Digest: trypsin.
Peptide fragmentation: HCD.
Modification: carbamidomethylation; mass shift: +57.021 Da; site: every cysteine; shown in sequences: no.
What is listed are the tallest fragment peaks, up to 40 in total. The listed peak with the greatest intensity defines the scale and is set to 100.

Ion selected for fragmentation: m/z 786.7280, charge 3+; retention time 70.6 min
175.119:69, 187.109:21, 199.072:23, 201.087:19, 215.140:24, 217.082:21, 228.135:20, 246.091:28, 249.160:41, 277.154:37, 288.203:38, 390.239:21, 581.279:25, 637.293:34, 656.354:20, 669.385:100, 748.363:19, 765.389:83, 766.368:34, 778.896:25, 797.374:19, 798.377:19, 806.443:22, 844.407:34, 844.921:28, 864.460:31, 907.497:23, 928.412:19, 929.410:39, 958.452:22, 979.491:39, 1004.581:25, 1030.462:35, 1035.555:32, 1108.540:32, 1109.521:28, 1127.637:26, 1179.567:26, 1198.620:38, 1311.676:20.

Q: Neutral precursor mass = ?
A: 2357.162 Da, from (m/z − 1.00728) × 3.

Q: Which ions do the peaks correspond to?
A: 175.119 (y1 +R) | 288.203 (y2 +I) | 669.385 (y5 +PHF) | 806.443 (y6 +H) | 907.497 (y7 +T) | 1035.555 (y8 +Q) | 1198.620 (y9 +Y) | 656.354 (y10 2+ +L) | 778.896 (y12 2+ +NM) | 844.407 (y13 2+ +M) | 217.082 (b2 +ES) | 199.072 (b2-H2O)

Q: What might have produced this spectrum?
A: ESLNNLMNMLYQTHPHFIR, 90%

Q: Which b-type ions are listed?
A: b2.

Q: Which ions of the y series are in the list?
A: y1, y2, y5, y6, y7, y8, y9, y10, y12 and y13.

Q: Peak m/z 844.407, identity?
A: That peak, m/z 844.407, is y13 2+: the last 13 residues (MNMLYQTHPHFIR), charge 2+.